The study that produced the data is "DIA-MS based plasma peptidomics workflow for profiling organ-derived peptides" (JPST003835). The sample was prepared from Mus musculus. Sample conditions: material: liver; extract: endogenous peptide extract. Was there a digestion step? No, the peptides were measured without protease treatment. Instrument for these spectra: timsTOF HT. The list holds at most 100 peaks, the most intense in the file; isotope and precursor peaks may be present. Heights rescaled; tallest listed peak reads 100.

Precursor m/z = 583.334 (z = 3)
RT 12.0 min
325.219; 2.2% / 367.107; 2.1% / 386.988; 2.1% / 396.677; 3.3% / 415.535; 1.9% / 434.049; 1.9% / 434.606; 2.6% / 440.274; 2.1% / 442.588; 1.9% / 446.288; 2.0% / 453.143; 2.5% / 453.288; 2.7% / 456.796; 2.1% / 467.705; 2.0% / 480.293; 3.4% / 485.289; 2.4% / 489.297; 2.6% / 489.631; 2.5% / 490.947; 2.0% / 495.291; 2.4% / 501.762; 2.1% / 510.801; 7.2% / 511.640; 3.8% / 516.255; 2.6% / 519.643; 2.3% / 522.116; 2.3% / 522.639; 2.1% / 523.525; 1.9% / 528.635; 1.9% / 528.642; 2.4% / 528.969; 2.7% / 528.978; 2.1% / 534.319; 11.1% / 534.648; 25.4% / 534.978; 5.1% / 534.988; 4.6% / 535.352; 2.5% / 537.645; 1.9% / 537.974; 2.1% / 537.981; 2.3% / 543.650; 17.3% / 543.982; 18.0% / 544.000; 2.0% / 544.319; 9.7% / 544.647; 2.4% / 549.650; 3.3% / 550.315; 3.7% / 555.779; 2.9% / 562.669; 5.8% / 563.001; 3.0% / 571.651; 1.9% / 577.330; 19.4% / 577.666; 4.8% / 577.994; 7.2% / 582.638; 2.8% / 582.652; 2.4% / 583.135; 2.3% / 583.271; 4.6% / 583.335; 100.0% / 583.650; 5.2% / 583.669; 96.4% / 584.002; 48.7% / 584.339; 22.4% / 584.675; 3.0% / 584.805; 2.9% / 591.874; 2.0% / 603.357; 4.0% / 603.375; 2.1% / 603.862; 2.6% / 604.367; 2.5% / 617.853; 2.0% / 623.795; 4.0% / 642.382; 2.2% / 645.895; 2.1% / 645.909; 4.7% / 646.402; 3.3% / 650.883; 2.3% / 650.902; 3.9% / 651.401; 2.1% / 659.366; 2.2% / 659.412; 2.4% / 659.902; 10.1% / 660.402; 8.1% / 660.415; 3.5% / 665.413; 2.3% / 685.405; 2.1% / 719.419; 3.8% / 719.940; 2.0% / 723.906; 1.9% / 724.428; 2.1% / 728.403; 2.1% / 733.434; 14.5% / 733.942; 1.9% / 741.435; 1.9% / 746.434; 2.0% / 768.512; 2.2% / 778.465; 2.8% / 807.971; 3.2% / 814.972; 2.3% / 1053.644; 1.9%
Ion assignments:
- 453.288: b7++
- 510.801: b8++
- 535.352: b4
- 537.645: y13+++
- 537.974: y13+++ isotope
- 537.981: y13+++ isotope
- 577.330: precursor-H2O+++
- 577.666: precursor-H2O+++ isotope
- 583.335: precursor+++
- 583.669: precursor+++ isotope
- 584.002: precursor+++ 2nd isotope
- 584.339: precursor+++ 3rd isotope
- 603.357: b10++
- 603.862: b10++ isotope
- 604.367: b10++ 2nd isotope
- 650.902: b11-H2O++
- 651.401: b11-H2O++ isotope
- 659.902: b11++
- 660.402: b11++ isotope
- 724.428: b12-H2O++
- 728.403: y6
- 733.434: b12++
- 733.942: b12++ isotope
- 814.972: b13++
Interpretation: HLRKLEKDGKIFYT
How sure: 99%
Modified residues: none
Chemical formula: C81H130N22O21
Bond coverage: 8 of 13
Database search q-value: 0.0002
Protein: Endoribonuclease LACTB2 (Lactb2, Q99KR3)
Stretches of unproven order: L2-K4, L5-K7, G9-K10